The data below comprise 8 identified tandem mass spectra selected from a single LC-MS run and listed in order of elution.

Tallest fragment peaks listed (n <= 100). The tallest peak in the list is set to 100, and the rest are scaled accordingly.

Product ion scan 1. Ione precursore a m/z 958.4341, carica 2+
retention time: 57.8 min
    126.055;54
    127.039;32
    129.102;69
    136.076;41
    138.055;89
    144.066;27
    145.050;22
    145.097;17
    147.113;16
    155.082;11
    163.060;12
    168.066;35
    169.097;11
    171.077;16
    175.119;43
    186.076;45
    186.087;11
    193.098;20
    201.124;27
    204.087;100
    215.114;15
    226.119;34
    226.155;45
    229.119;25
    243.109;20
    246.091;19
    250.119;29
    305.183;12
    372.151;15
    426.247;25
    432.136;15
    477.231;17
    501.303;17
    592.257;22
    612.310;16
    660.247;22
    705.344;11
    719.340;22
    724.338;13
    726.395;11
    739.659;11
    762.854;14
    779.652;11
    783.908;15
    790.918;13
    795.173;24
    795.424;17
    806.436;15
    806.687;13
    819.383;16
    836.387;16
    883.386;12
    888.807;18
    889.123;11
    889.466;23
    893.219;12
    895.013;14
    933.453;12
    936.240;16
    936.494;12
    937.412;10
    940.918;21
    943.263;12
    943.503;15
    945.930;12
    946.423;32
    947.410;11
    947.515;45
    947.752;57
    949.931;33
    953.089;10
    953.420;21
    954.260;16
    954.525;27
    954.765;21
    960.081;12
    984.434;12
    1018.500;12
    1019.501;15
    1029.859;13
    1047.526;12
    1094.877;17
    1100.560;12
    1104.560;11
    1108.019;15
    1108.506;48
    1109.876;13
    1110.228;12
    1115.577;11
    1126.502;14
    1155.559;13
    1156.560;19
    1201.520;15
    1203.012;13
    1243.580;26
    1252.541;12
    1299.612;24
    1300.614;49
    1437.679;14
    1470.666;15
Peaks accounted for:
175.119,y1
136.076,immonium Y
949.931,prec-NH3++
1299.612,y11
889.466,y7
246.091,b2
1019.501,y8 isotope
1155.559,y9
1018.500,y8
726.395,y6
Candidate peptides: {"MNFSHGSHEYHAETIR": 0.90}
Elemental formula: C82H118N26O26S
Bond coverage: 7 of 15
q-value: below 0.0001

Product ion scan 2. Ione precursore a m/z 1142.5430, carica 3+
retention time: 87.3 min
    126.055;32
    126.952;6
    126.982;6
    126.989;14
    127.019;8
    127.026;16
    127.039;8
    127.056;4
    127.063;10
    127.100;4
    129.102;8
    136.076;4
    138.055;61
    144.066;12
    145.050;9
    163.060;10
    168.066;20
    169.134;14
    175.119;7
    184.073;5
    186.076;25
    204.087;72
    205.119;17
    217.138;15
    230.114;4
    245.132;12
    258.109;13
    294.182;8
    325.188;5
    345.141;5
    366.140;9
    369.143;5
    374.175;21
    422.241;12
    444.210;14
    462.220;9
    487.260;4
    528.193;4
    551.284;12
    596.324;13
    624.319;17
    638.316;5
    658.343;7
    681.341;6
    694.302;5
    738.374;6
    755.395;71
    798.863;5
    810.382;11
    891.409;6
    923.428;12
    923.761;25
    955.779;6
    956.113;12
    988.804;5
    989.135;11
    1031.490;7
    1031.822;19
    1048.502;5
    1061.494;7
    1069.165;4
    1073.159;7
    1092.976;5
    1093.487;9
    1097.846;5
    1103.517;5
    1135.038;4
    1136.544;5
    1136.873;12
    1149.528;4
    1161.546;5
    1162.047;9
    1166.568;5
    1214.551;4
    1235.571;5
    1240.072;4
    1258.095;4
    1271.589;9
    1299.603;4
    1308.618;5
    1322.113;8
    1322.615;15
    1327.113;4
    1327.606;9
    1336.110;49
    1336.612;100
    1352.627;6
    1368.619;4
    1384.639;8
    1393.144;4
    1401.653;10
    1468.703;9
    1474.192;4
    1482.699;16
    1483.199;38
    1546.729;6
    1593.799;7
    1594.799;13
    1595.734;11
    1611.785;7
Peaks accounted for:
1336.612,b26++ isotope
755.395,y7
1336.110,b26++
1483.199,b29++ isotope
374.175,b3
624.319,b5
205.119,y2
1482.699,b29++
217.138,a2
444.210,y4-H2O
596.324,a5
258.109,internal GEA
422.241,internal PPVQ
1136.873,prec-NH3+++
245.132,b2
551.284,internal PPVQE
810.382,b7
1401.653,y28++
1468.703,y13-H2O
1327.606,b26-NH3++
1162.047,b23++ isotope
1271.589,b25++
462.220,y4
1384.639,b27++
294.182,internal PPV
658.343,y6
1546.729,b30++
681.341,b6
738.374,y7-NH3
1352.627,b14
1166.568,b12
1308.618,y26++
1161.546,b23++
325.188,internal PVQ
638.316,internal PPVQES
1048.502,b21++
1136.544,prec-H2O+++
345.141,internal QES
1474.192,b29-NH3++
1327.113,b26-H2O++
136.076,immonium Y
487.260,b4
1393.144,y28-NH3++
1299.603,y26-H2O++
Candidate peptides: {"LMELHGEGGGGKGEAGDKSERPEGYEPPVQESV": 0.99}
Elemental formula: C144H225N41O54S
Bond coverage: 16 of 32
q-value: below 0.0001

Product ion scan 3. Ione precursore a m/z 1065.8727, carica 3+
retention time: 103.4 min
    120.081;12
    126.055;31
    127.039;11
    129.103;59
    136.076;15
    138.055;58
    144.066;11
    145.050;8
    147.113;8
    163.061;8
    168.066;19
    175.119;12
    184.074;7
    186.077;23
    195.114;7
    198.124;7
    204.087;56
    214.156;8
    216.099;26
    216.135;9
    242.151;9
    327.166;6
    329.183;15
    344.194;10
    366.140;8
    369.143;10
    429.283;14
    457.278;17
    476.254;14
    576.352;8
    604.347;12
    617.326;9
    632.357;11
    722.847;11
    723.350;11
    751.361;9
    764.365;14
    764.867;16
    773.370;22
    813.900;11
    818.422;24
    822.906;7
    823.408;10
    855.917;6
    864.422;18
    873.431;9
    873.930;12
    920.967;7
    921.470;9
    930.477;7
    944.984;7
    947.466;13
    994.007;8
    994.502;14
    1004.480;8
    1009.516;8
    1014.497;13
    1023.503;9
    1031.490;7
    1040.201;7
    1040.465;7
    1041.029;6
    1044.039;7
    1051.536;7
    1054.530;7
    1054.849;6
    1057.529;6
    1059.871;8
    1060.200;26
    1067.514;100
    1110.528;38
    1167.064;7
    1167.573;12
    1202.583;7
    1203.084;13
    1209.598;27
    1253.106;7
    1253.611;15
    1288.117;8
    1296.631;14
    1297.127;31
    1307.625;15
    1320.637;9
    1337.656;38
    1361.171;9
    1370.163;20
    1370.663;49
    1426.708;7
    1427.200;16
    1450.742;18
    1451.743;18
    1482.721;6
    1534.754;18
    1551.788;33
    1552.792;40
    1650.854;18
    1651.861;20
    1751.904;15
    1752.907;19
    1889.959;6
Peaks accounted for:
129.103,y1-H2O
1370.663,y24++ isotope
1552.792,y13 isotope
1337.656,y11
1110.528,y9
1551.788,y13
1297.127,y23++ isotope
1209.598,y10
1060.200,prec-NH3+++
216.099,internal SQ
818.422,y7
773.370,b14++
1370.163,y24++
1651.861,y14 isotope
1752.907,y15 isotope
1534.754,y13-NH3
864.422,b16-H2O++
1451.743,y12 isotope
1650.854,y14
1450.742,y12
457.278,b4
764.867,b14-H2O++ isotope
1427.200,y25++ isotope
1253.611,y22++ isotope
1307.625,b12
1751.904,y15
136.076,immonium Y
329.183,internal SQI
1296.631,y23++
429.283,a4
476.254,y4
764.365,b14-H2O++
994.502,b18++ isotope
1203.084,y21++ isotope
947.466,y8
120.081,immonium F
1167.573,y20++ isotope
604.347,b5
873.930,b16++ isotope
723.350,b13++ isotope
813.900,b15-H2O++
632.357,y5
722.847,b13++
344.194,b3
823.408,b15++ isotope
873.431,b16++
921.470,b17-H2O++ isotope
216.135,b2
242.151,internal QI
1320.637,y11-NH3
214.156,internal QI-CO
576.352,a5
994.007,b18++
1288.117,y23-NH3++
1059.871,prec-H2O+++
147.113,y1
198.124,b2-H2O
944.984,y16++
1253.106,y22++
1202.583,y21++
822.906,b15++
920.967,b17-H2O++
1426.708,y25++
1167.064,y20++
1057.529,y18-NH3++
327.166,b3-NH3
Candidate peptides: {"KSQIFSTASDNQHTVTIQVYEGERPMTK": 0.99}
Elemental formula: C137H219N39O47S
Bond coverage: 20 of 27
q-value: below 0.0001

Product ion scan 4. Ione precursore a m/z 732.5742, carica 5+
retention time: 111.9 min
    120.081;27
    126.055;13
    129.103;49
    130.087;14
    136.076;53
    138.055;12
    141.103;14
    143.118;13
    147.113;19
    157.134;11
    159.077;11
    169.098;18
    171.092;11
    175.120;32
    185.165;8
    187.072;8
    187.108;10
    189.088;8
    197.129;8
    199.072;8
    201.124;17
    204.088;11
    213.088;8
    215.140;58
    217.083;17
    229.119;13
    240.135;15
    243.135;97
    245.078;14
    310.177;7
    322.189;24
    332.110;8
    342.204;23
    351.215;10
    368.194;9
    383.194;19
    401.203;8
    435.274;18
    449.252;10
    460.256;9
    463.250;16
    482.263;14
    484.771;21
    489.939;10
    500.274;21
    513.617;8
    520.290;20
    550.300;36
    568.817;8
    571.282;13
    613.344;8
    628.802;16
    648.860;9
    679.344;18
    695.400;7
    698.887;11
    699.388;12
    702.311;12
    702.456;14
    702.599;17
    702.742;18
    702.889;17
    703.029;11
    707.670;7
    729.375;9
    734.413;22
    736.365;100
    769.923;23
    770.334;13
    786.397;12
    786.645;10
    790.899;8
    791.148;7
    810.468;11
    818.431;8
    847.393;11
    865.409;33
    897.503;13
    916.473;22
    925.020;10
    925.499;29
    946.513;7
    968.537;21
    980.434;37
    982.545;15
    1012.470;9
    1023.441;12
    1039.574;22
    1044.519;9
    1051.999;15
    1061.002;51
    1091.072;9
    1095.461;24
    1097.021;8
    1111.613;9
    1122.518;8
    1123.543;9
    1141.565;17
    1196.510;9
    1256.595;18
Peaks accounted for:
736.365,y6
243.135,b2
215.140,a2
1061.002,y19++
980.434,y8
550.300,y4
865.409,y7
175.120,y1
120.081,immonium F
322.189,y2
1095.461,y9
769.923,b16++
342.204,b3
500.274,b5
169.098,internal AP
435.274,y3
679.344,y5
201.124,internal EV-CO
217.083,internal DT
240.135,internal AAP
1051.999,y19-H2O++
482.263,b5-H2O
245.078,internal DE
141.103,internal AP-CO
229.119,internal EV
699.388,b14++ isotope
698.887,b14++
847.393,y7-H2O
159.077,internal SA
187.108,internal VS
351.215,internal PPR
1196.510,y10
460.256,internal PPPPA
1012.470,y18++
189.088,internal DT-CO
332.110,internal DTD
187.072,internal AD
199.072,internal DT-H2O
707.670,y19+++
Candidate peptides: {"LEVSAPPRPPPPSAAAPPRPPPPADTDDEGEDIFR": 0.99}
Elemental formula: C162H248N44O53
Bond coverage: 16 of 34
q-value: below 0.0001

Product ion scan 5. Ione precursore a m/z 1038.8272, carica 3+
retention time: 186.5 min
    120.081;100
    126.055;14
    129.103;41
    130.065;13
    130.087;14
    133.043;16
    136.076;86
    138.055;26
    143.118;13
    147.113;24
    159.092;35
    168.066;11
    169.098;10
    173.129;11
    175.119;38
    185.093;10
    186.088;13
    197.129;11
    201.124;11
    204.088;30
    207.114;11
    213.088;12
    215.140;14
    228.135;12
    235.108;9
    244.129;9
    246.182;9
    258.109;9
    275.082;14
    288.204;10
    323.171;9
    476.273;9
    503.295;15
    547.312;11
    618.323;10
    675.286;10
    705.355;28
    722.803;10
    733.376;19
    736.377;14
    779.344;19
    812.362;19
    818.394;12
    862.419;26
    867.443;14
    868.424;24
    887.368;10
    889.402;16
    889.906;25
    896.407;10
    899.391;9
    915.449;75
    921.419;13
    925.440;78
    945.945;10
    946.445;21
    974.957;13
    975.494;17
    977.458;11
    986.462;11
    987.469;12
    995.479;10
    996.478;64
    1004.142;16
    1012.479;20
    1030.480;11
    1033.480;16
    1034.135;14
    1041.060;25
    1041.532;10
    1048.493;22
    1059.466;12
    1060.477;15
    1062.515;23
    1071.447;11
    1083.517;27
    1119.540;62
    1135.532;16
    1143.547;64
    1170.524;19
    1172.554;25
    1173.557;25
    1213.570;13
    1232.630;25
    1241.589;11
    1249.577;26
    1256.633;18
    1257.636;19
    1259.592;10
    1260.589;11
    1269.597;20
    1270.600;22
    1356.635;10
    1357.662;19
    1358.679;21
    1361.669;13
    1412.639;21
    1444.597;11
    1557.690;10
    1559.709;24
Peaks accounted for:
120.081,immonium F
136.076,immonium Y
925.440,y8
1143.547,y10
996.478,y9
175.119,y1
159.092,immonium W
705.355,y6
1083.517,b10
868.424,y7
1270.600,b11 isotope
1012.479,b9
1269.597,b11
1257.636,y11 isotope
812.362,b7
1256.633,y11
133.043,immonium C(cam)
503.295,y4
618.323,y5
288.204,y2
1356.635,b12
323.171,internal PPQ
899.391,b8
Candidate peptides: {"TDPPQC[+57.0215]LSLAWSTDGQTLFAGYSDNTIR": 0.99}
Elemental formula: C135H204N36O47S
Bond coverage: 16 of 27
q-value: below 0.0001

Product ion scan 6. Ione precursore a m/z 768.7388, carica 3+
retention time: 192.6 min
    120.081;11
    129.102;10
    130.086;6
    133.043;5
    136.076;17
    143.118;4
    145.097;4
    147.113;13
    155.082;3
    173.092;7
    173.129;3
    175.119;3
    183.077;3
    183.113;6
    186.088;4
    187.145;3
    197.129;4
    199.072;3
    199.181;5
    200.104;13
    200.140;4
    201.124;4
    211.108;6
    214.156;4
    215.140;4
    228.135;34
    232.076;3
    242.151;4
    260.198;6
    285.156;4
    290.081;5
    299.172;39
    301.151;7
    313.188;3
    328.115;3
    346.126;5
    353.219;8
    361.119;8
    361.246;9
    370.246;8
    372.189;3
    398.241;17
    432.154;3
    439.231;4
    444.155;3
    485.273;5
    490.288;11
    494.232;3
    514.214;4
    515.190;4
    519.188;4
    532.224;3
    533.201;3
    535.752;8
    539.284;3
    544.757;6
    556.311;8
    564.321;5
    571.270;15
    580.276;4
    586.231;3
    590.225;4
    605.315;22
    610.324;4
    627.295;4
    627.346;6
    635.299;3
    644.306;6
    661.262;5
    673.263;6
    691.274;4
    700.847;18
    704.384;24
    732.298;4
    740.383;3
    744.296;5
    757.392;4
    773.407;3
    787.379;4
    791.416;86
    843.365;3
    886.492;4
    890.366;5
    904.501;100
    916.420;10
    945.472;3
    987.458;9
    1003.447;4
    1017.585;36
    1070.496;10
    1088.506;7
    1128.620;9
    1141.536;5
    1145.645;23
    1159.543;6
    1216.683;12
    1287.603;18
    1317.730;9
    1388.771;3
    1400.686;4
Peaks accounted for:
904.501,y8
791.416,y7
299.172,b3
1017.585,y9
228.135,b2
704.384,y6
1145.645,y10
605.315,y5
1287.603,b13
398.241,b4
147.113,y1
200.104,internal AQ
1216.683,y11
490.288,y4
129.102,y1-H2O
916.420,b9
1070.496,b11-H2O
361.246,y3
987.458,b10
1317.730,y12
1128.620,y10-NH3
556.311,b6
370.246,a4
361.119,internal AC[+57.0215]E
301.151,internal TAQ
173.092,internal AT
1088.506,b11
211.108,b2-NH3
183.113,internal LS-H2O
130.086,y1-NH3
260.198,y2
627.346,b7
1159.543,b12
564.321,y10-H2O++
485.273,b5
133.043,immonium C(cam)
290.081,internal C[+57.0215]E
1141.536,b12-H2O
346.126,internal DET
214.156,internal QI-CO
787.379,b8
201.124,internal LS
285.156,internal NAV
200.140,a2
610.324,b7-NH3
197.129,internal TI-H2O
145.097,internal AT-CO
886.492,y8-H2O
215.140,internal TI
1400.686,b14
242.151,internal QI
186.088,internal NA
187.145,internal TI-CO
1388.771,y13
432.154,internal AAC[+57.0215]E
232.076,internal AC[+57.0215]
328.115,internal DET-H2O
155.082,internal AT-H2O
945.472,y18-NH3++
313.188,internal AQI
173.129,internal LS-CO
773.407,y7-H2O
372.189,internal NAVS
539.284,b6-NH3
Candidate peptides: {"LNAVSAAC[+57.0215]EATAQILSVDETIK": 0.99}
Elemental formula: C97H166N26O36S
Bond coverage: 20 of 21
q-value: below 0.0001

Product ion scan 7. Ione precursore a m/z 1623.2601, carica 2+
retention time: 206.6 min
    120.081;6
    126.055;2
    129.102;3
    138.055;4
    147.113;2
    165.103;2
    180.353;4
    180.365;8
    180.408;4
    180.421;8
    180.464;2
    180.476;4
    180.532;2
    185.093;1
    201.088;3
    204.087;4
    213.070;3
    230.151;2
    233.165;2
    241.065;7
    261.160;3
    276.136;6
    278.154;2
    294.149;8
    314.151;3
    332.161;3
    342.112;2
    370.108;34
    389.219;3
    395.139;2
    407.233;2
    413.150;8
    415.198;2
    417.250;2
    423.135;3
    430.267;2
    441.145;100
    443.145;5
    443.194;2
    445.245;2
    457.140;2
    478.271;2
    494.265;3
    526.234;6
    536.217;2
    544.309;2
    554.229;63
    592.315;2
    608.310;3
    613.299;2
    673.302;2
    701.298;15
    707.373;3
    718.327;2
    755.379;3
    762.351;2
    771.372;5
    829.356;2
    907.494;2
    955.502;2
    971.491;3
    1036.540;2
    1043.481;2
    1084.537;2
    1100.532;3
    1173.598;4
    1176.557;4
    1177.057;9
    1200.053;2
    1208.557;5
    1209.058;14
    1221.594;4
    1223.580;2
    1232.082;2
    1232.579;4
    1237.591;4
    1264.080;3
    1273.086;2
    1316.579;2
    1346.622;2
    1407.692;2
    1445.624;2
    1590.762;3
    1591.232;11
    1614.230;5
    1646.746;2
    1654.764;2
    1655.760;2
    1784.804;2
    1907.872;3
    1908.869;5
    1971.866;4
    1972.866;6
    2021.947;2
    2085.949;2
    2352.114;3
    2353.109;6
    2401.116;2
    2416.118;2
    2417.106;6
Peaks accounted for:
120.081,immonium F
1614.230,prec-H2O++
1221.594,y10
129.102,y1-H2O
755.379,y6
278.154,y2
147.113,y1
829.356,b7-NH3
1084.537,y9
478.271,y4
955.502,y8
718.327,b6
592.315,y5
Candidate peptides: {"C[+57.0215]PEALFQPSFLGMESC[+57.0215]GIHETVYNSIMK": 0.90}
Elemental formula: C142H217N35O44S4
Bond coverage: 9 of 27
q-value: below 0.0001

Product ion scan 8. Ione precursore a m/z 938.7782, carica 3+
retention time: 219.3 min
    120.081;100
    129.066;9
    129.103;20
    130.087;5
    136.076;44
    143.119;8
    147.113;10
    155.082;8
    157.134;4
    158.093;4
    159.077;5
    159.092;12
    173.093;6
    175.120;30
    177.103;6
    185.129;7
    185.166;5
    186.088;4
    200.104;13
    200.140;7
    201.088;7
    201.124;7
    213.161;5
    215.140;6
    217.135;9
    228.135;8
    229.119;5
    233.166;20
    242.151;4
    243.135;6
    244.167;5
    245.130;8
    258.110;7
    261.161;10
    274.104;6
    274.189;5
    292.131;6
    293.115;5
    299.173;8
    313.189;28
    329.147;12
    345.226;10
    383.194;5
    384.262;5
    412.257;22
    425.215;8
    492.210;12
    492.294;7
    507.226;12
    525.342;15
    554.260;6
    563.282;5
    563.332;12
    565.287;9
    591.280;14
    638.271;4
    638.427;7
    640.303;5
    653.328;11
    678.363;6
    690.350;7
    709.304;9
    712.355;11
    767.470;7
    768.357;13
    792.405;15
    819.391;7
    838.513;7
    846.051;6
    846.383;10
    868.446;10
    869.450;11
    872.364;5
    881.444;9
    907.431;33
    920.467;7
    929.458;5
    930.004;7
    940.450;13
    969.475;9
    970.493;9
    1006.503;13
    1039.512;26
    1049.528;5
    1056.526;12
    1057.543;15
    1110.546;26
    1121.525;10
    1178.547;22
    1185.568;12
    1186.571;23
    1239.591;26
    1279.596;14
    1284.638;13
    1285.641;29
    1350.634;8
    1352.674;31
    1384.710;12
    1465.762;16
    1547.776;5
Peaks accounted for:
120.081,immonium F
136.076,immonium Y
907.431,y8
175.120,y1
1178.547,y11
233.166,a2
792.405,y7
1279.596,y12
1006.503,y9
507.226,internal PFFD
563.332,y5
261.161,b2
1121.525,y10
345.226,y3
709.304,internal PFFDMA
1350.634,y13
492.294,y4
678.363,y6
274.104,internal TGD
640.303,y12++
274.189,y2
638.271,internal PFFDM
158.093,y1-NH3
Candidate peptides: {"LFPFFDMAYQGFATGDVDNDAFAVR": 0.99}
Elemental formula: C131H180N30O38S
Bond coverage: 14 of 24
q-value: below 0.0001
Apparently also in the isolation window: AGAEYVVESTGVFTTTDK, 2+, precursor 937.96. Ions: b2 129.066, y1 147.113, b3 200.104, b4 329.147, b5 492.210, y5 565.287, b6 591.280, b7 690.350, y6 712.355, b8 819.391, y8 868.446, y10 1056.526, y11 1185.568, y12 1284.638

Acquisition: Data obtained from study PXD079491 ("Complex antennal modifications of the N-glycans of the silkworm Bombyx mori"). In terms of species, the sample is from Bombyx mori. Sample conditions: extract: HILIC glycopeptide enrichment, trypsin in-solution digest. Peptides were produced with trypsin as the protease. Acquisition: HCD on Q Exactive HF.